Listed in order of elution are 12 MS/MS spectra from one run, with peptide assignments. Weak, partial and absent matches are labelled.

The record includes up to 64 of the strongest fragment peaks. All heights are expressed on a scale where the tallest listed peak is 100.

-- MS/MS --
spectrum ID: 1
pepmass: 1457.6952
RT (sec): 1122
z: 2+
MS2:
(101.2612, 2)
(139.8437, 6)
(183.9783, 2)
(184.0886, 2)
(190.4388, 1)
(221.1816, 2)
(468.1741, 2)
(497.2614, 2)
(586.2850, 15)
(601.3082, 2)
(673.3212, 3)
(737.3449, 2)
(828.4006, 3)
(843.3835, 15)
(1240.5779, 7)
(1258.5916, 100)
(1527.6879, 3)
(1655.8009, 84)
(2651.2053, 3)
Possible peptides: unknown

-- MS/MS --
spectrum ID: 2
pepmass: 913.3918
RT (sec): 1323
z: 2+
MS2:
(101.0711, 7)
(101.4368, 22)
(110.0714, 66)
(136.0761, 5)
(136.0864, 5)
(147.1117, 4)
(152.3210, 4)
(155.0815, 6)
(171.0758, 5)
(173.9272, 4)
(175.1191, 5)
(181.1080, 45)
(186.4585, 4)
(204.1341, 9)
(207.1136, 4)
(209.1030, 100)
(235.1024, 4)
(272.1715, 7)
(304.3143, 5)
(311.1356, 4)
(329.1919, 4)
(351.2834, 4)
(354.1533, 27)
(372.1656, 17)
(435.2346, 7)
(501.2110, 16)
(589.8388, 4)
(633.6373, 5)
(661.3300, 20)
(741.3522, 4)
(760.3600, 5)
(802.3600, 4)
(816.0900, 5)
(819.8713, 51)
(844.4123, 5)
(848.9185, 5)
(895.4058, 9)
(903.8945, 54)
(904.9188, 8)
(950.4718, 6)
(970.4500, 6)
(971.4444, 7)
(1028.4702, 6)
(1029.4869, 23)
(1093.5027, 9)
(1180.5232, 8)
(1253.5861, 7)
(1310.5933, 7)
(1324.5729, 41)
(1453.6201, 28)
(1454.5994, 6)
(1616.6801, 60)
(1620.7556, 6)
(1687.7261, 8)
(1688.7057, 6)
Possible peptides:
- HAYEGSSSGNSSPEYPR as its M+1 isotope - 0.99
PTMs: none | Elemental formula: C76H109N23O30 | Protein: Collagen alpha-1(XVII) chain (COL17A1, Q9UMD9) | Protein positions: 107-123 | Protein's organism: Homo sapiens
Peak identities:
175.1191	y1
272.1715	y2
435.2346	y3
661.3300	y5
1180.5232	y11
1324.5729	y13
1453.6201	y14
1616.6801	y15
1687.7261	y16
209.1030	b2
372.1656	b3
501.2110	b4
354.1533	b3-H2O
181.1080	a2
903.8945	prec-H2O²⁺
110.0714	H immonium
136.0761	Y immonium

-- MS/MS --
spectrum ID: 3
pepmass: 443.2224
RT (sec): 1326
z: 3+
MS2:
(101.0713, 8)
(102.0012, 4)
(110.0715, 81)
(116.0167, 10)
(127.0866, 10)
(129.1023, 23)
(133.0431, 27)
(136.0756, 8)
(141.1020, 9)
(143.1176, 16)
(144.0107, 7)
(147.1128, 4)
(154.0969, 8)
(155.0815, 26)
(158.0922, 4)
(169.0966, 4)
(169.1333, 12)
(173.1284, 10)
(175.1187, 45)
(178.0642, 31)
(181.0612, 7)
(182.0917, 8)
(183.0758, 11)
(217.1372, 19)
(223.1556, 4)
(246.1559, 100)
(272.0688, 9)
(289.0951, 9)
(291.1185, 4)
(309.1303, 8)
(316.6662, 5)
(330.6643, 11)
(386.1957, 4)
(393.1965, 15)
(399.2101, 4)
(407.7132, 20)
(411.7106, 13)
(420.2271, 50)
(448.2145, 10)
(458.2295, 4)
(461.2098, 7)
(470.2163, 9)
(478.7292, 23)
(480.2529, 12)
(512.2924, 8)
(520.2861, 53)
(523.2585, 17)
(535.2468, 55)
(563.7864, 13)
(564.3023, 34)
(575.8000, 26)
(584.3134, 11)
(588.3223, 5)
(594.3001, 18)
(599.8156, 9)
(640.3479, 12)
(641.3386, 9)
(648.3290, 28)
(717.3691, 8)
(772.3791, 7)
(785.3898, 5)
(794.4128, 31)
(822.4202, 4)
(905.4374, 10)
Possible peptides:
- C(+57.02)QSLPQRPN(+0.98)AR - 0.98
PTMs: carbamidomethylation on C1 and deamidation on N9 | Elemental formula: C53H90N20O18S | Protein: Laminin subunit beta-3 (LAMB3, Q13751) | Protein positions: 173-183 | Protein's organism: Homo sapiens
Peak identities:
175.1187	y1
246.1559	y2
420.2271	y7²⁺
520.2861	y9²⁺
584.3134	y10²⁺
289.0951	b2
158.0922	y1-NH3
822.4202	y7-NH3
411.7106	y7-NH3²⁺
575.8000	y10-NH3²⁺
272.0688	b2-NH3
133.0431	a1
594.3001	int. PQRPN(+0.98)
101.0713	Q immonium

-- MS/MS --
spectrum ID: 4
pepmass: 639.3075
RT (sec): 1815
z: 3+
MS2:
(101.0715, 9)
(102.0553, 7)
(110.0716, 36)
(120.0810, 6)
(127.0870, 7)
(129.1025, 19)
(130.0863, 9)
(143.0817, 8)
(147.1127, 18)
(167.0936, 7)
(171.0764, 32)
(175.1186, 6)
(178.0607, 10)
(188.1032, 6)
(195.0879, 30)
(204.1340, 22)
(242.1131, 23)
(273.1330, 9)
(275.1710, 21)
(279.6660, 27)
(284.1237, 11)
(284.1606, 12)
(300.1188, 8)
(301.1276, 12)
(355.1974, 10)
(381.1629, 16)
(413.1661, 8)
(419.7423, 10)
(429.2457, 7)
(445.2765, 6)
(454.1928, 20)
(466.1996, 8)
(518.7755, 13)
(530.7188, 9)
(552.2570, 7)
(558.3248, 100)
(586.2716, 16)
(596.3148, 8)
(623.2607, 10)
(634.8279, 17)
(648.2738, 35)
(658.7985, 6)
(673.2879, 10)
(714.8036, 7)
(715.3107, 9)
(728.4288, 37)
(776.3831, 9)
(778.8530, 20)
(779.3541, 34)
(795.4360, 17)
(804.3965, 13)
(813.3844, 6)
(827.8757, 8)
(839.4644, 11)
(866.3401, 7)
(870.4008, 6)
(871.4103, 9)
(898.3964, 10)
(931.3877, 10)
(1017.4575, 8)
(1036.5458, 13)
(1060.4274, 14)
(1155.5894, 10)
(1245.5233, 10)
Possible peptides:
- GHP(+15.99)GP(+15.99)P(+15.99)GP(+15.99)P(+15.99)GEQGLP(+15.99)GLAGK - 0.75
- something else - 0.25
Peak identities:
147.1127	y1
204.1340	y2
275.1710	y3
445.2765	y5
558.3248	y6
279.6660	y6²⁺
728.4288	y8
1155.5894	y12
634.8279	y13²⁺
776.3831	y16²⁺
195.0879	b2
648.2738	b7
381.1629	b8²⁺
931.3877	b10
466.1996	b10²⁺
1060.4274	b11
530.7188	b11²⁺
1245.5233	b13
623.2607	b13²⁺
129.1025	y1-H2O
130.0863	y1-NH3
839.4644	y9-NH3
167.0936	a2
143.0817	int. P(+15.99)G-CO
171.0764	int. P(+15.99)G
284.1237	int. P(+15.99)GP(+15.99)
284.1606	int. GLP(+15.99)
300.1188	int. P(+15.99)GE
355.1974	int. P(+15.99)GLA
413.1661	int. P(+15.99)P(+15.99)GE
454.1928	int. P(+15.99)GP(+15.99)P(+15.99)G
101.0715	Q immonium
102.0553	E immonium
110.0716	H immonium

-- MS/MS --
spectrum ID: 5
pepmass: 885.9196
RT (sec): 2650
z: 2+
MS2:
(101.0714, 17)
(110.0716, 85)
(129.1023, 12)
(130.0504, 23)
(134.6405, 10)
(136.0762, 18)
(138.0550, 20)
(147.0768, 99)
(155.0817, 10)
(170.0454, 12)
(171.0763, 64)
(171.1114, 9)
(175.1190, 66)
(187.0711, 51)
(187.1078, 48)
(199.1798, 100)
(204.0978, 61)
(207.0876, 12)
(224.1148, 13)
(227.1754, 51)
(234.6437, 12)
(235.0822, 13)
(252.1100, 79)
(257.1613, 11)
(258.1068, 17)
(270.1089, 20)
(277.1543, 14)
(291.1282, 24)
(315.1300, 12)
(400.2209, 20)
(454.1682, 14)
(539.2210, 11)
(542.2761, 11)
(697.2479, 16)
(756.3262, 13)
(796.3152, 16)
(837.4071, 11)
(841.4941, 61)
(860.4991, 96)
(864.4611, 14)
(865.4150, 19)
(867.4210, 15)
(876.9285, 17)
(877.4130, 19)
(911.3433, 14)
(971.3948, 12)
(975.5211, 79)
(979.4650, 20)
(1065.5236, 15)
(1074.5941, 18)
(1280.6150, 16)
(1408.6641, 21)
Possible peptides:
- HNSDNEVN(+0.98)GAPVYVVR - 0.85
- something else - 0.15
PTMs: deamidation on N8 | Elemental formula: C75H115N23O27 | Protein: Phospholipid-transporting ATPase IF (ATP11B, Q9Y2G3) | Protein positions: 113-128 | Protein's organism: Homo sapiens
Peak identities:
175.1190	y1
860.4991	y8
975.5211	y9
1074.5941	y10
252.1100	b2
454.1682	b4
697.2479	b6
796.3152	b7
911.3433	b8
257.1613	y2-NH3
235.0822	b2-NH3
224.1148	a2
876.9285	prec-H2O²⁺
877.4130	prec-NH3²⁺
110.0716	H immonium
136.0762	Y immonium

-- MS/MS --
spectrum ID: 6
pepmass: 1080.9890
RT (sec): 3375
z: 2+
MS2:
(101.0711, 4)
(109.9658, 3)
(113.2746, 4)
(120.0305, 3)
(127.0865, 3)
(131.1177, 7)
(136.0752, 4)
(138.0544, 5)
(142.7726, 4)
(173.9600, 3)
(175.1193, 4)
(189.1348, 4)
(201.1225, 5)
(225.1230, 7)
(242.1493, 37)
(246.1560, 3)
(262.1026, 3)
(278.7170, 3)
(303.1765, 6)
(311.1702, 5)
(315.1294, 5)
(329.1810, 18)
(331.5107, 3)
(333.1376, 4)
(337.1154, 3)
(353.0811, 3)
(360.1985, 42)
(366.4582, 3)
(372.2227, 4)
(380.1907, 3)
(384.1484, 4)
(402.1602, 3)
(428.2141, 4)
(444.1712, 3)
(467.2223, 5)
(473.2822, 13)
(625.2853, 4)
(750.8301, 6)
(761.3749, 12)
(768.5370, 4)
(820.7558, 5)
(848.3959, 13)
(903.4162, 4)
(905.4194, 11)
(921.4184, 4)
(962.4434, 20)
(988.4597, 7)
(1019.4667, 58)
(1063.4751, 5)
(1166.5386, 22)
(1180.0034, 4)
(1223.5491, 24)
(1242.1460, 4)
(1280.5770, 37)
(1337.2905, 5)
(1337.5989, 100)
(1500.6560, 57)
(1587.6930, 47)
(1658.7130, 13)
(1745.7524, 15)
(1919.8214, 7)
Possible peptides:
- LQSSSASYGGGFGGGSC(+57.02)QLGGGR(+14.02) - 0.90
PTMs: carbamidomethylation on C17 and methylation on R23 | Elemental formula: C88H137N29O33S | Protein: Keratin, type I cytoskeletal 13 (KRT13, P13646) | Protein positions: 5-27 | Protein's organism: Homo sapiens
Peak identities:
189.1348	y1
246.1560	y2
303.1765	y3
360.1985	y4
473.2822	y5
761.3749	y7
848.3959	y8
905.4194	y9
962.4434	y10
1019.4667	y11
1166.5386	y12
1223.5491	y13
1280.5770	y14
1337.5989	y15
1500.6560	y16
750.8301	y16²⁺
1587.6930	y17
1658.7130	y18
1745.7524	y19
1919.8214	y21
242.1493	b2
329.1810	b3
225.1230	b2-NH3
311.1702	b3-H2O
262.1026	int. SSS
333.1376	int. SSSA
101.0711	Q immonium
136.0752	Y immonium

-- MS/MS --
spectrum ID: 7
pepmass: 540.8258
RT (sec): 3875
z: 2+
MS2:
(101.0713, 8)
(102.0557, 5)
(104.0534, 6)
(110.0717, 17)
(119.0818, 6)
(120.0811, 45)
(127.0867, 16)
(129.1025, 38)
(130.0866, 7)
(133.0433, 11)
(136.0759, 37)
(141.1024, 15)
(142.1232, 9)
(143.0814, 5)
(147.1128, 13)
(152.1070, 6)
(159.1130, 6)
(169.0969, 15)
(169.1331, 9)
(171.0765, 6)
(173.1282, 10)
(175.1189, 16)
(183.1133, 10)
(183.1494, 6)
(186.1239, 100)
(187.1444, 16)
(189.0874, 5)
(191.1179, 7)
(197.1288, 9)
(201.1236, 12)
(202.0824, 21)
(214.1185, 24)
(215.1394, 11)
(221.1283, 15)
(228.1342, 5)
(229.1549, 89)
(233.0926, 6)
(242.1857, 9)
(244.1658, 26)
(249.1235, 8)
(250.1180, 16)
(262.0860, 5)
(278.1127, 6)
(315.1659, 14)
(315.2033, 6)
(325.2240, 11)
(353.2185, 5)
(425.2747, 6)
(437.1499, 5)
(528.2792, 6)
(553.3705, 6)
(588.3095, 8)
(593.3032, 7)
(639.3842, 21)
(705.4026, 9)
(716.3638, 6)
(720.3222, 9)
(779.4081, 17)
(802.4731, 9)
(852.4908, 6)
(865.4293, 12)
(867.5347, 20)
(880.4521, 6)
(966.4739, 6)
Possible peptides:
- NVSNLKPVPL - 0.45
- something else - 0.55
Peak identities:
229.1549	y2
425.2747	y4
553.3705	y5
867.5347	y8
214.1185	b2
528.2792	b5
852.4908	b8
186.1239	a2
315.1659	int. SNL
325.2240	int. KPV

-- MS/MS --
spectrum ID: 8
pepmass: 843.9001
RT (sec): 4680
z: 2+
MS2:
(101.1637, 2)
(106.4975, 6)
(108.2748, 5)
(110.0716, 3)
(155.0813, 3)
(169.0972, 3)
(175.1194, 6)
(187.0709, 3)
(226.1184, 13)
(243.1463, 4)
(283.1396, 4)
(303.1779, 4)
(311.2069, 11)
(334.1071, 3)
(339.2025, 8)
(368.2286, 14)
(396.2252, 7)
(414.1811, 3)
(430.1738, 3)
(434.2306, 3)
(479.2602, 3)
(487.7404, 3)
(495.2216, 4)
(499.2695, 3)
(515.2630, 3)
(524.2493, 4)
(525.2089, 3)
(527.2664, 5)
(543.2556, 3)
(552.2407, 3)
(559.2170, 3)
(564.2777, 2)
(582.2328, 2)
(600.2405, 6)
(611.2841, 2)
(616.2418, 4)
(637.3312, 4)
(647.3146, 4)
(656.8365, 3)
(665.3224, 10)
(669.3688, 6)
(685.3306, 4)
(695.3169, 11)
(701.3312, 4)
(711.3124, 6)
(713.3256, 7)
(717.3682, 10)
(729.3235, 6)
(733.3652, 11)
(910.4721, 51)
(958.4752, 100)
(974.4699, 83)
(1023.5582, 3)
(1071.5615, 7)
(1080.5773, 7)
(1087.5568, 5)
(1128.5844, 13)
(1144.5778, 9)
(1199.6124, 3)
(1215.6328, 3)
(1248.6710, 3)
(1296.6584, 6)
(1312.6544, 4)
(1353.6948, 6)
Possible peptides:
- GEM(+15.99)GPAGIP(+15.99)GAP(+15.99)GLMGAR - 0.40
- GEM(+15.99)GPAGIPGAP(+15.99)GLM(+15.99)GAR - 0.15
- GEM(+15.99)GPAGIP(+15.99)GAPGLM(+15.99)GAR - 0.10
- GEMGPAGIP(+15.99)GAP(+15.99)GLM(+15.99)GAR - 0.10
- something else - 0.25
Localization is not certain.
Peak identities (top candidate):
175.1194	y1
303.1779	y3
717.3682	y7
958.4752	y10
1071.5615	y11
1128.5844	y12
1199.6124	y13
1296.6584	y14
1353.6948	y15
187.0709	b2
334.1071	b3
559.2170	b6
616.2418	b7
729.3235	b8
495.2216	b6-CH4SO
552.2407	b7-CH4SO
665.3224	b8-CH4SO
711.3124	b8-H2O
701.3312	a8
226.1184	int. GPA
283.1396	int. GPAG
339.2025	int. PAGI
543.2556	int. P(+15.99)GLMGA

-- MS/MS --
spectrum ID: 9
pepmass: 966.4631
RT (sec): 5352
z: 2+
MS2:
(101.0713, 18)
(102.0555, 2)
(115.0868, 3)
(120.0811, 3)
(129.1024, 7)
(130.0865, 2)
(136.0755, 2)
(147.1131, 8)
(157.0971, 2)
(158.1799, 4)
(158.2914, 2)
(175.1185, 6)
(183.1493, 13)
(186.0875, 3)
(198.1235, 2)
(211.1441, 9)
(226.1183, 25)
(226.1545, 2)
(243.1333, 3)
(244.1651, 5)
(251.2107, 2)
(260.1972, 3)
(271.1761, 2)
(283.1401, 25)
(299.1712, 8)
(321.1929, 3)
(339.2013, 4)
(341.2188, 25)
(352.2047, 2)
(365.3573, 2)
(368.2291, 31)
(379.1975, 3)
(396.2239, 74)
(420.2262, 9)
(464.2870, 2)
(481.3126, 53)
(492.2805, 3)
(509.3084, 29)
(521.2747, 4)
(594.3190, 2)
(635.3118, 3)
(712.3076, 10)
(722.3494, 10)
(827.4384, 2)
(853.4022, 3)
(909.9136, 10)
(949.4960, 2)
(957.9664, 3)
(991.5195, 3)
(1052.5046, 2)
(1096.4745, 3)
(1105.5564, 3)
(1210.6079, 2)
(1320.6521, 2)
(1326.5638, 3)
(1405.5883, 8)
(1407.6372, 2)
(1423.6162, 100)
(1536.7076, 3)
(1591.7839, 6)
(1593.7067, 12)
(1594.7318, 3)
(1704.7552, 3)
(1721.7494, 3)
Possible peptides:
- LPQGLPAE(+14.02)ENM(+15.99)SNTC(+57.02)LK - 0.40
- LPQGLPAEE(+14.02)NM(+15.99)SNTC(+57.02)LK - 0.40
- LPQGLP(+15.99)AE(+14.02)ENMSNTC(+57.02)LK - 0.10
Localization is not certain.
Protein: Large ribosomal subunit protein uL30m (MRPL30, Q8TCC3) | Protein positions: 124-140 | Protein's organism: Homo sapiens
Peak identities (top candidate):
147.1131	y1
260.1972	y2
420.2262	y3
521.2747	y4
635.3118	y5
722.3494	y6
1326.5638	y11
1423.6162	y12
712.3076	y12²⁺
1536.7076	y13
1593.7067	y14
909.9136	y16²⁺
211.1441	b2
339.2013	b3
396.2239	b4
509.3084	b5
949.4960	b9
129.1024	y1-H2O
130.0865	y1-NH3
1405.5883	y12-H2O
1704.7552	y15-NH3
321.1929	b3-H2O
379.1975	b4-NH3
492.2805	b5-NH3
183.1493	a2
368.2291	a4
481.3126	a5
186.0875	int. QG
198.1235	int. PQ-CO
226.1183	int. PQ
283.1401	int. PQG
299.1712	int. QGL
101.0713	Q immonium
102.0555	E immonium

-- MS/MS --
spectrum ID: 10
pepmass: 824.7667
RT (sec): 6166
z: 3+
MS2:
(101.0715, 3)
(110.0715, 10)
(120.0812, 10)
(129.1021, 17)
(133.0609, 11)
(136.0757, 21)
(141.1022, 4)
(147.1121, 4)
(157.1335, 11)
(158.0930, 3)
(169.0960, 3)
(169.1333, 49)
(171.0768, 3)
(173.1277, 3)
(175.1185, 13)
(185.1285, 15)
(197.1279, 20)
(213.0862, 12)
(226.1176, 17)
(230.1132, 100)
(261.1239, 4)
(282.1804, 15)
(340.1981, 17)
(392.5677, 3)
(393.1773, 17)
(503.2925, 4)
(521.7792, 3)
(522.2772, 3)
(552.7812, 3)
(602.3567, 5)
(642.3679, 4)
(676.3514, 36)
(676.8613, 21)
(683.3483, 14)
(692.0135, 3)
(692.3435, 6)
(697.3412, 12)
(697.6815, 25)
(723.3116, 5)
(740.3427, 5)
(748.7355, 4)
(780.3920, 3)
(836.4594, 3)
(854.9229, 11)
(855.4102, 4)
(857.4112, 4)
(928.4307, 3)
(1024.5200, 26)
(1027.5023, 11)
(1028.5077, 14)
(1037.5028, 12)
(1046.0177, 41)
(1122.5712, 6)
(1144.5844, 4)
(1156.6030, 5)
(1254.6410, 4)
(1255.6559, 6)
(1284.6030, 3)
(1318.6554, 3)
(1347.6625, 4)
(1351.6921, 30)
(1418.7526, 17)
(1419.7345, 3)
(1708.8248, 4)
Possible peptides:
- LAPVPQ(+0.98)RGYHPPSAYYAVSQLR as its M+1 isotope - 0.85
- something else - 0.15
PTMs: deamidation on Q6 | Elemental formula: C114H171N31O31 | Protein: Laminin subunit beta-3 (LAMB3, Q13751) | Protein positions: 224-245 | Protein's organism: Homo sapiens
Peak identities:
175.1185	y1
503.2925	y4
602.3567	y5
836.4594	y7
1254.6410	y11
1351.6921	y12
676.3514	y12²⁺
1708.8248	y15
854.9229	y15²⁺
1046.0177	y18²⁺
185.1285	b2
282.1804	b3
1028.5077	b19²⁺
158.0930	y1-NH3
1037.5028	y18-NH3²⁺
157.1335	a2
740.3427	int. PQ(+0.98)RGYH
101.0715	Q immonium
110.0715	H immonium
136.0757	Y immonium

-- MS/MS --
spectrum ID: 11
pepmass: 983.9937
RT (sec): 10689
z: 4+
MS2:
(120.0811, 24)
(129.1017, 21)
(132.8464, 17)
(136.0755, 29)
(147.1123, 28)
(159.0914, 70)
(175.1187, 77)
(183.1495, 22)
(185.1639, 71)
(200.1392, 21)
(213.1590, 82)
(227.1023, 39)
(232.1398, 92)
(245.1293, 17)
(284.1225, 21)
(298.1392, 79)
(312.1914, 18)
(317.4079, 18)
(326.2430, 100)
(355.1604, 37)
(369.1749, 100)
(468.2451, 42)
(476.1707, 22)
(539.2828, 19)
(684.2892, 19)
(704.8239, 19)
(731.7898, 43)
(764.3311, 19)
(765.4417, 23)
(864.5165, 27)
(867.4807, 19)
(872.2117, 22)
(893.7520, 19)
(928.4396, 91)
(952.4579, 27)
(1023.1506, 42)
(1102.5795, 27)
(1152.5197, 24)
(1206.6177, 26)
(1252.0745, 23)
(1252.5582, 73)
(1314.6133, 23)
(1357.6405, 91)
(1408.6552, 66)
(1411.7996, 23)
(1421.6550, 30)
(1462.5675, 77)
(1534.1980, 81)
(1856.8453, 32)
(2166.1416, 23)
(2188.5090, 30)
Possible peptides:
- VILAPEAAVPEGAPITVTC(+57.02)ADPAAHAPTLYTWYHN(+0.98)GR as its M+2 isotope - 0.90
PTMs: carbamidomethylation on C19 and deamidation on N35 | Elemental formula: C178H268N46O53S | Protein: Sialoadhesin (SIGLEC1, Q9BZZ2) | Protein positions: 1263-1299 | Protein's organism: Homo sapiens
Peak identities:
175.1187	y1
232.1398	y2
1408.6552	y11
704.8239	y11²⁺
928.4396	y16²⁺
1252.0745	y22²⁺
1534.1980	y28²⁺
1023.1506	y28³⁺
213.1590	b2
326.2430	b3
765.4417	b8
864.5165	b9
185.1639	a2
227.1023	int. PE
284.1225	int. PEG
298.1392	int. APE
312.1914	int. PIT
355.1604	int. PEGA
369.1749	int. APEA
468.2451	int. PEAAV
136.0755	Y immonium
159.0914	W immonium

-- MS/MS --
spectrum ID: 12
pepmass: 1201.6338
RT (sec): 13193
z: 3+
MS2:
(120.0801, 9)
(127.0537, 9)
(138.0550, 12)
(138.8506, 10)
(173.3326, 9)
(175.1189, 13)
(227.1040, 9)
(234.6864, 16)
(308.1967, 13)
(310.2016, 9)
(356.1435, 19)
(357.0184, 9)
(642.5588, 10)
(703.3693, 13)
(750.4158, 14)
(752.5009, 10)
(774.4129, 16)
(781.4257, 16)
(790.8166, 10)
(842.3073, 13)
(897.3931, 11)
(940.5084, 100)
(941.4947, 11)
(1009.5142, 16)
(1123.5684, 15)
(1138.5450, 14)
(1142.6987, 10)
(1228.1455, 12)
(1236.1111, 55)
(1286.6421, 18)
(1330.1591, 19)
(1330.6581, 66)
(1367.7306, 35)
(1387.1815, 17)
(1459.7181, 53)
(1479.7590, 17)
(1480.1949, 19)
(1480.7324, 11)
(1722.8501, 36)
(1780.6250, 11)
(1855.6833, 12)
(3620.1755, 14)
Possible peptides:
- LQALFAHPLYNVPEEPPLLGAEDSLLASQEALR as its M+1 isotope - 0.90
PTMs: none | Elemental formula: C164H257N41O50 | Protein: Pseudokinase FAM20A (FAM20A, Q96MK3) | Protein positions: 92-124 | Protein's organism: Homo sapiens
Peak identities:
175.1189	y1
703.3693	y6
774.4129	y7
1459.7181	y14
940.5084	y18²⁺
1479.7590	y27²⁺
781.4257	b7
1367.7306	b12
308.1967	int. PPL
356.1435	int. PEE
120.0801	F immonium

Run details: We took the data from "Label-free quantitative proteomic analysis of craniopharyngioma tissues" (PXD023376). Species of origin: Homo sapiens. Conditions of this sample: material: tumor tissue; clinical group: papillary craniopharyngioma. Peptides were generated by digestion with trypsin. The instrument was Q Exactive Plus, and the fragmentation method was HCD.